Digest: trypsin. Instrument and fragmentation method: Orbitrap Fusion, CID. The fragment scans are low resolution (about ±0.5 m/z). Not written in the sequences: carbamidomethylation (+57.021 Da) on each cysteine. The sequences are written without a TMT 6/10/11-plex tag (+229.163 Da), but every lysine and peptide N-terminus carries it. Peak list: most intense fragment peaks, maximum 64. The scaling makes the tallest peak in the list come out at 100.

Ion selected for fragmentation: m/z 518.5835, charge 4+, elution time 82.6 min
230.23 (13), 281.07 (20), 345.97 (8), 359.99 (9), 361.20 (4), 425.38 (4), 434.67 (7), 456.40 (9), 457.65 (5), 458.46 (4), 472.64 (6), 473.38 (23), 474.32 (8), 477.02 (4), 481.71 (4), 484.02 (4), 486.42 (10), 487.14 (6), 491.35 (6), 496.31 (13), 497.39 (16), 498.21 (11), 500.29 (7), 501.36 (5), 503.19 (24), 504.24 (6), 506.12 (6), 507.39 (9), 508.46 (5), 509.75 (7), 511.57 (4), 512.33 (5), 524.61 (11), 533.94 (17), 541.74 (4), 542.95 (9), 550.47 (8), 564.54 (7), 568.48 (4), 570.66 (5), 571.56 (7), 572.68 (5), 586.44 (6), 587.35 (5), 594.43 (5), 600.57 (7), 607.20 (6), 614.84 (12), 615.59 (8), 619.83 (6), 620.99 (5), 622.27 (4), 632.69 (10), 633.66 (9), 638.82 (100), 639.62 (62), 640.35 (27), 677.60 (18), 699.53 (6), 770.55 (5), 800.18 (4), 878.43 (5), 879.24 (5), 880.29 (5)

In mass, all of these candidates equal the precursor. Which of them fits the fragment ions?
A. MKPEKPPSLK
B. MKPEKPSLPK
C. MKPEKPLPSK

It is B, MKPEKPSLPK.

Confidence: 0.95
What each peak is: 473.38 (y2), 586.44 (y3), 770.55 (y5), 564.54 (y6²⁺), 677.60 (y8²⁺), 359.99 (b2²⁺), 496.31 (b7³⁺), 800.18 (b8²⁺), 533.94 (b8³⁺), 456.40 (y2-NH3), 474.32 (y2 isotope)